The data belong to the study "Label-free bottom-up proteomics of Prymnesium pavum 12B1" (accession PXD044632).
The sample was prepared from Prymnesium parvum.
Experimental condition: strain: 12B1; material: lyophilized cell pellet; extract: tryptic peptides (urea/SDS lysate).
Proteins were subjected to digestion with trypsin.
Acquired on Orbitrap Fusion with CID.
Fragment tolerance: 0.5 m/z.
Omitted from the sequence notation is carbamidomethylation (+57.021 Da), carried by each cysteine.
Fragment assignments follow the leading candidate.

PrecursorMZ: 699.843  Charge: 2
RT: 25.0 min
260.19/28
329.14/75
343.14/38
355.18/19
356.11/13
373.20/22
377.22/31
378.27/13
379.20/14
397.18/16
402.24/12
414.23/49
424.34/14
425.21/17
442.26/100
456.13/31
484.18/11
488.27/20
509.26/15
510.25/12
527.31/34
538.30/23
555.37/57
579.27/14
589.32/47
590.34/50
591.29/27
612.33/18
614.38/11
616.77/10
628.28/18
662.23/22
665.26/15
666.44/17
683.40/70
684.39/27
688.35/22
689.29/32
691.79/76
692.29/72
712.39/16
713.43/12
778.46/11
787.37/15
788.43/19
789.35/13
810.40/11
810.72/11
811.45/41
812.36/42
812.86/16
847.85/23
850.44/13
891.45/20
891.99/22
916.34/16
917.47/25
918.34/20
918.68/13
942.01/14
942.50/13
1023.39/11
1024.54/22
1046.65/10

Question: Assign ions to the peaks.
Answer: 377.22 y3; 589.32 y5; 688.35 y6; 787.37 y7; 916.34 y8; 355.18 b4; 612.33 b6; 810.40 b8; 555.37 b11++

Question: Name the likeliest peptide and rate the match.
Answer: APADKEVVPDSDR
Reliability: 0.99

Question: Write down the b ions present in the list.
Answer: b4, b6, b8 and b11.

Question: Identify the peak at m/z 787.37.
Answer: The ion observed at m/z 787.37 is y7. It represents the last 7 residues (VVPDSDR), charge 1+.